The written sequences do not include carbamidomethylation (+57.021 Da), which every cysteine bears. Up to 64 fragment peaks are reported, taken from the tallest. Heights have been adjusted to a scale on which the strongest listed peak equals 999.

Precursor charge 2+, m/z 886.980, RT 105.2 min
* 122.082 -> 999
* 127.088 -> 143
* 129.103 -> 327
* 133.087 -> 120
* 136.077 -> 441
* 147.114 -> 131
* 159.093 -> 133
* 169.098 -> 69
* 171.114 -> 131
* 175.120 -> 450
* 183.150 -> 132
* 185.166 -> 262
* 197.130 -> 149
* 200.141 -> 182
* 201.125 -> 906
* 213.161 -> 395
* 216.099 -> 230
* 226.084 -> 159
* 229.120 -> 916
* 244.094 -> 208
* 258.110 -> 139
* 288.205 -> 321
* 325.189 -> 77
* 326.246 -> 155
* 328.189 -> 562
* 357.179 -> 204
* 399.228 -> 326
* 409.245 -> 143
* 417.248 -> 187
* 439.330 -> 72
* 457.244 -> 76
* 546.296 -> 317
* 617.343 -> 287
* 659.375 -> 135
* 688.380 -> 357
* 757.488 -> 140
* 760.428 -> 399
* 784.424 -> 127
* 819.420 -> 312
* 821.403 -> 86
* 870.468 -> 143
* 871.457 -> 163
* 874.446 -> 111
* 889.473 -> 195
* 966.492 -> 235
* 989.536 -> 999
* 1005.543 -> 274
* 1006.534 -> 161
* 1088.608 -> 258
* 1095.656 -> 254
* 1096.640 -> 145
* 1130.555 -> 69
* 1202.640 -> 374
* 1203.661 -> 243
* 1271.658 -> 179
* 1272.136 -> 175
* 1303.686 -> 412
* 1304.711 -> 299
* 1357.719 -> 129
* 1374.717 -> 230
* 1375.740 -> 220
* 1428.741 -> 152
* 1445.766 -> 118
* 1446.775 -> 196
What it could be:
* DLVAATNVTQTLEELR: 0.99
Molecular formula: C75H129N21O28; Calculated mass: 1771.9316 Da; Precursor neutral mass: 1771.945 Da; Order taken from the database: D1-L2, T9-Q10
Ion assignments:
171.114 int(VA)
175.120 y1
185.166 int(LV-CO)
201.125 a2
213.161 int(LV)
216.099 int(TN)
229.120 b2
288.205 y2
328.189 b3
399.228 b4
417.248 y3
546.296 y4
659.375 y5
760.428 y6
784.424 b8
870.468 y7-H2O
871.457 y7-NH3
989.536 y8
1088.608 y9
1202.640 y10
1303.686 y11
1357.719 y12-NH3
1374.717 y12
1428.741 y13-NH3
1445.766 y13
1446.775 y13 isotope

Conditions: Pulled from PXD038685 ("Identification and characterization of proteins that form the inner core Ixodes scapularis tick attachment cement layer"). The study covers Ixodes scapularis and Oryctolagus cuniculus. Enzyme used for proteolysis: trypsin. MS/MS acquired on Q Exactive HF.